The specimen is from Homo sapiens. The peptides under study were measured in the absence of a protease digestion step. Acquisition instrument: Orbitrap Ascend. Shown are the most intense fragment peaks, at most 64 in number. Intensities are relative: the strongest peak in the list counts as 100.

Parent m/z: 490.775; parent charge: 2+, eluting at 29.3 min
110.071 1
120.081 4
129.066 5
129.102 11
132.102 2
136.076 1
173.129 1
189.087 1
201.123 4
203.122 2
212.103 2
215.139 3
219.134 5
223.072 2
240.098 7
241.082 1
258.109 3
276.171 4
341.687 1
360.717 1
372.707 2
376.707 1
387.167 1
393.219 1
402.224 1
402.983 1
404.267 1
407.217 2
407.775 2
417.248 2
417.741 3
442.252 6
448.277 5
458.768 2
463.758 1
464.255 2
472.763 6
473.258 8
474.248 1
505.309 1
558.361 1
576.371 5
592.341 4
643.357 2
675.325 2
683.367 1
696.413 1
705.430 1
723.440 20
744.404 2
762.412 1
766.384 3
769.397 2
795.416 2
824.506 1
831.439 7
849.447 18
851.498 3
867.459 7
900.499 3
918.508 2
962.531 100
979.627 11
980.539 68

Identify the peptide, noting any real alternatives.
EQFKKTSL
Conf.: firm

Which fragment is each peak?
y1 at 132.102 | y2 at 219.134 | y4 at 448.277 | y5 at 576.371 | y6 at 723.440 | y7 at 851.498 | b2 at 258.109 | b6 at 762.412 | b7 at 849.447 | y2-H2O at 201.123 | y5-H2O at 558.361 | y6-H2O at 705.430 | y7-H2O++ at 417.248 | y7-NH3++ at 417.741 | b2-H2O at 240.098 | b2-NH3 at 241.082 | b3-H2O at 387.167 | b5-H2O at 643.357 | b6-H2O at 744.404 | b6-H2O++ at 372.707 | b7-H2O at 831.439 | precursor at 980.539 | internal FKK at 404.267 | immonium F at 120.081

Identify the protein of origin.
A-kinase anchor protein 8 (AKAP8, O43823), residues 513 to 520.

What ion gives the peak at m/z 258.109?
m/z: 258.109 | Ion: b2 | Description: the first 2 residues (EQ), charge 1+